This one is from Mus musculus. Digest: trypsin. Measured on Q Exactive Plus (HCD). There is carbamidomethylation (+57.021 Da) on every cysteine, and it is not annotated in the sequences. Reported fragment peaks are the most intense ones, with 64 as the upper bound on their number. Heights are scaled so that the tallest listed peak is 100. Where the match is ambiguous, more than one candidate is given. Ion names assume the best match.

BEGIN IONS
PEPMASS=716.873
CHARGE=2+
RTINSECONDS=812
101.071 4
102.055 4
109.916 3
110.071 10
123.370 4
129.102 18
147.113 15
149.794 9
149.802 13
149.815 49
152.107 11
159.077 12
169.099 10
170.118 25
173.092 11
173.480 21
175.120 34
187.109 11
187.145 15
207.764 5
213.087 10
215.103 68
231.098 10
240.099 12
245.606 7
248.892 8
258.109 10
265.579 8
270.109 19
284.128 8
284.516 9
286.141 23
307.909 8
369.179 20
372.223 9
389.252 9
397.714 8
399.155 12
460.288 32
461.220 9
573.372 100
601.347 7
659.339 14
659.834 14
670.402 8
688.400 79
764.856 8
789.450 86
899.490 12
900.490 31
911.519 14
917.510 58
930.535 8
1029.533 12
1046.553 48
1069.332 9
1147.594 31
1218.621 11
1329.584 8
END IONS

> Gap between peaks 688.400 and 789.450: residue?
The observed gap, 101.050, agrees with the residue mass of threonine (T), 101.048.

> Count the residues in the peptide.
Length: 12 residues.

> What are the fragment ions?
175.120 [y1 +R], 389.252 [y2 +K(+86.04)], 460.288 [y3 +A], 573.372 [y4 +L], 688.400 [y5 +D], 789.450 [y6 +T], 917.510 [y7 +Q], 1046.553 [y8 +E], 1147.594 [y9 +T], 1218.621 [y10 +A], 215.103 [b2 +VD], 286.141 [b3 +A], 372.223 [y2-17], 899.490 [y7-18], 900.490 [y7-17], 1029.533 [y8-17], 369.179 [b4-18], 187.109 [a2], 173.092 [AT internal], 213.087 [TE-18 internal], 231.098 [TE internal], 240.099 [EQ-18 internal], 258.109 [EQ internal], 101.071 [imm Q], 102.055 [imm E]

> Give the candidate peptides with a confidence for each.
VDATEQTDLAK(+86.04)R (90%)

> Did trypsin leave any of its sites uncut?
No, none.

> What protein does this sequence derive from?
Protein disulfide-isomerase A4 (Pdia4, P08003), residues 228 to 239.